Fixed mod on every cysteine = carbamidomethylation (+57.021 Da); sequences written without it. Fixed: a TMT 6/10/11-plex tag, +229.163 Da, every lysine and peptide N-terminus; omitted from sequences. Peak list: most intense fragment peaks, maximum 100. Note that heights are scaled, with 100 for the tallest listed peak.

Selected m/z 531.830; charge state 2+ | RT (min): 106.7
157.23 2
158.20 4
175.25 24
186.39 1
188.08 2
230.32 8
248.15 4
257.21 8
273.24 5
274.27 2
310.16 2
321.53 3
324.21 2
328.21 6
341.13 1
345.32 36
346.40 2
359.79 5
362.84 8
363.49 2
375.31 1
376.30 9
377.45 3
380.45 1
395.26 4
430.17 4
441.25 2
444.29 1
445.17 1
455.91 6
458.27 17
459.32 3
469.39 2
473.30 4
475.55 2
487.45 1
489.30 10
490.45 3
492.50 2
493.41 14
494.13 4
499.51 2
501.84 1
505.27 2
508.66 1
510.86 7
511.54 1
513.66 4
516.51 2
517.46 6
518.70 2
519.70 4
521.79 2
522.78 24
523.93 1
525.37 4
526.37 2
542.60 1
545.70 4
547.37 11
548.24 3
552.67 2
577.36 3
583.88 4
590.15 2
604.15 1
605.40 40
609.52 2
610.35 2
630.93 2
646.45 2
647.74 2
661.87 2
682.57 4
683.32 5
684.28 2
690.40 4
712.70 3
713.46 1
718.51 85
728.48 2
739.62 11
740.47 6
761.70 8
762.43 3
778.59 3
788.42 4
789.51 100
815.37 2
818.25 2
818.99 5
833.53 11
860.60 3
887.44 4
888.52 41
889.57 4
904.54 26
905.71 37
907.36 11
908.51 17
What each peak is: 157.23 y1-H2O+ | 158.20 y1-NH3+ | 175.25 y1+ | 257.21 y2-NH3+ | 328.21 y3-NH3+ | 345.32 y3+ or b1+ | 458.27 b2+ or y4+ | 522.78 prec-H2O++ | 577.36 a3+ | 605.40 y5+ or b3+ | 718.51 y6+ | 789.51 b5+ | 888.52 b6+ | 889.57 b6+ iso1
Candidate peptides:
#1 DLFLAVR: confident, 99%
Modifications: only the fixed ones
Chemical formula: C47[13C]4H84N11[15N]O12
Cleavages seen: 3 of 6
Taxon: Paratrimastix pyriformis
Observed mass: 1061.645 Da
Residues the ladder does not order: L2-A5

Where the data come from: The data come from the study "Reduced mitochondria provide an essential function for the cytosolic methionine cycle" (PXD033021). Biological source: Paratrimastix pyriformis. Sample details: material: cells; tmt channels: differential centrifugation subcellular fractions (LOPIT). Proteolytic enzyme: trypsin. Run on Orbitrap Fusion, fragmented with CID. Fragment m/z values are accurate only to about 0.5.